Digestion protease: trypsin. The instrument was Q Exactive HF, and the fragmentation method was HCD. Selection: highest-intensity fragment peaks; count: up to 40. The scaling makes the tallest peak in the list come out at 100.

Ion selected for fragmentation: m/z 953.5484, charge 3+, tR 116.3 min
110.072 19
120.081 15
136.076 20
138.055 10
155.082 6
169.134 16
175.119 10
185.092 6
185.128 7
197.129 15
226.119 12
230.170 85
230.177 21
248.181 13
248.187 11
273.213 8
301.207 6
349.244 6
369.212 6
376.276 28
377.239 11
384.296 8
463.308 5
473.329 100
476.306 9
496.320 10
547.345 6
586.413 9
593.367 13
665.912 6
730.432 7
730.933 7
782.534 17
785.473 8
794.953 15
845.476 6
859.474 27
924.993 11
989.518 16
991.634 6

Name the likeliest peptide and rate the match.
* (+229.16)-FVASK(+229.16)PLEEEEMEVPVLPK(+229.16): high, 99%

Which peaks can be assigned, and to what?
120.08 → imm(F)
169.13 → internal VP-CO
197.13 → internal VP
230.17 → cleaved tag
349.24 → a1
376.28 → y1
377.24 → b1
473.33 → y2
476.31 → b2
496.32 → b5++
547.35 → b3
586.41 → y3
665.91 → b8++
730.43 → b9++
730.93 → b9++ M+1
782.53 → y5
794.95 → b10++
859.47 → b11++
924.99 → b12++
989.52 → b13++
991.63 → b5

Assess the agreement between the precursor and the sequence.
We calculate m/z 953.5446, so the error is +4.0 ppm.